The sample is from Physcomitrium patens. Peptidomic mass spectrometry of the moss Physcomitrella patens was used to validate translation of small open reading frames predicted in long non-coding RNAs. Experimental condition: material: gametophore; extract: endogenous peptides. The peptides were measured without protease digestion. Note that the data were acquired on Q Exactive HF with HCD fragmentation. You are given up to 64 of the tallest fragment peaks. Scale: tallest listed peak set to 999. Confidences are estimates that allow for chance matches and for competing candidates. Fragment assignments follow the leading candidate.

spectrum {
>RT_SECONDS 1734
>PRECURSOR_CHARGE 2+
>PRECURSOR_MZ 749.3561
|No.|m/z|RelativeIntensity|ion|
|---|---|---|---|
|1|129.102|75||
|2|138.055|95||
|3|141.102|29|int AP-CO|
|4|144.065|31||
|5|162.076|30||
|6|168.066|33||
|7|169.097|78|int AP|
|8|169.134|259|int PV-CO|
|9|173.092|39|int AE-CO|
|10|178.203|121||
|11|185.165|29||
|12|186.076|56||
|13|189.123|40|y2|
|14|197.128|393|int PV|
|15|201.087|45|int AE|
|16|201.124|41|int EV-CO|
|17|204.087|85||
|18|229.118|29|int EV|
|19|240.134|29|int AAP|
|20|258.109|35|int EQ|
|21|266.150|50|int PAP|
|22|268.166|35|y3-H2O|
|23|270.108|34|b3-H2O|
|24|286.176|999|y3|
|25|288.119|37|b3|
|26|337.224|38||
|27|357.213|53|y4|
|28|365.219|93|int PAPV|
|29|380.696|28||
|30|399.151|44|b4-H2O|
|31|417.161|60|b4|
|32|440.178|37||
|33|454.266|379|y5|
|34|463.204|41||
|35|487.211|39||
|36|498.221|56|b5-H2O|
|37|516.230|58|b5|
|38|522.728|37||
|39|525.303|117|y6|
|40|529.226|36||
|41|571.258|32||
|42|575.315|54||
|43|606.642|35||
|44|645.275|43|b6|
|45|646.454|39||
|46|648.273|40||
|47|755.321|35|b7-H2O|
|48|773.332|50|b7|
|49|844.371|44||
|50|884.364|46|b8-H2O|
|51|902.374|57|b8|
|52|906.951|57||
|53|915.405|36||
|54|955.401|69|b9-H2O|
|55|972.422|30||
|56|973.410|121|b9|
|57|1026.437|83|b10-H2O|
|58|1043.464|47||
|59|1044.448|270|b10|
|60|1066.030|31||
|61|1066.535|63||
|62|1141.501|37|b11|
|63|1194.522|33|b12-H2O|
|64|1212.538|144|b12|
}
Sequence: ESAEVEQEAAPAPVA
ID confidence: high, 99%
Elemental formula: C63H100N16O26
Monoisotopic mass: 1496.6995 Da
Mass error: -1.2 ppm
Matched intensity: 75%
Cleavages seen: 11 of 14
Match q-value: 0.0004
Species: Physcomitrium patens
Measured neutral mass: 1496.698 Da